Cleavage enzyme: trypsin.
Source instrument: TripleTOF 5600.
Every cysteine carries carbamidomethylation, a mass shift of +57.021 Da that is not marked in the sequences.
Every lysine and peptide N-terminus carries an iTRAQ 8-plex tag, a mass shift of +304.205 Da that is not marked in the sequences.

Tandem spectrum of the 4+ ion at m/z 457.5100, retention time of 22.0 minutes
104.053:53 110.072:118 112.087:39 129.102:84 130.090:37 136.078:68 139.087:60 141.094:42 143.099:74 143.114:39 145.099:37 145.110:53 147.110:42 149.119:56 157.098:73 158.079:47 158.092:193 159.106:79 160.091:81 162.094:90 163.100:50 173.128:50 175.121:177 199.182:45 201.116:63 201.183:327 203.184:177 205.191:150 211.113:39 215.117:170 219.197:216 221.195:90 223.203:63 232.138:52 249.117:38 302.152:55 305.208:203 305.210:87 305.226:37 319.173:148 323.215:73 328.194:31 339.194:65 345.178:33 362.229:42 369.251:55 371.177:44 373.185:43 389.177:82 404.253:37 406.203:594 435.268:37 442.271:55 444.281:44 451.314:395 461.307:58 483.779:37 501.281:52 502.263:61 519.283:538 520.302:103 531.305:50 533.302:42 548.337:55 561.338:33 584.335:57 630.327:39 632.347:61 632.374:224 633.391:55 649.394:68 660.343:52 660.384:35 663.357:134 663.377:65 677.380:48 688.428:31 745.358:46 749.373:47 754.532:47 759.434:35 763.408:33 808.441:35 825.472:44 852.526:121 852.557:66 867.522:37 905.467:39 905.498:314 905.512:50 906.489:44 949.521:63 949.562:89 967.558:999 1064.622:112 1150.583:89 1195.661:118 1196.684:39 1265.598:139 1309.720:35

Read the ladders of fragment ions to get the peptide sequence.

Precursor m/z 457.5100, charge 4+, neutral mass 1826.011 Da.

y-ion ladder, read starting at the C-terminus, from H2O plus a proton (19.018):
y1 175.121: +156.103 = R
y2 232.138: +57.017 = G
y3 319.173: +87.035 = S
y4 406.203: +87.030 = S
y5 519.283: +113.080 = L/I
y6 632.374: +113.091 = L/I
y7 763.408: +131.034 = M
Last y ion to MH+: 1063.61 = an open gap

b series (read from the N-terminus; start 1.007, a proton):
b2 852.526: +851.519 = a gap consistent with D + K(+304.21), after taking off the terminal +304.21
b3 967.558: +115.032 = D
b4 1064.622: +97.064 = P
b5 1195.661: +131.039 = M

These steps get as far as [851.519]DPMLLSSGR, leaving the gaps open. Read L as L or I.

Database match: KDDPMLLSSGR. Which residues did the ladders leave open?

[iTRAQ8plex]-K[iTRAQ8plex]D accounts for the 851.519 gap (calc. 851.533).
The peptide's calculated mass is 1826.018 Da.

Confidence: 0.99
Peaks accounted for: 967.558: b3, 406.203: y4, 519.283: y5, 632.374: y6, 158.092: y1-NH3, 175.121: y1, 215.117: y2-NH3, 319.173: y3, 852.526: b2, 1195.661: b5, 1064.622: b4, 949.562: b3-H2O, 305.210: cleaved tag, 389.177: y4-NH3, 160.091: y3++, 502.263: y5-NH3, 104.053: imm. M, 232.138: y2, 501.281: y5-H2O, 112.087: imm. R-NH3, 345.178: int LSSG, 763.408: y7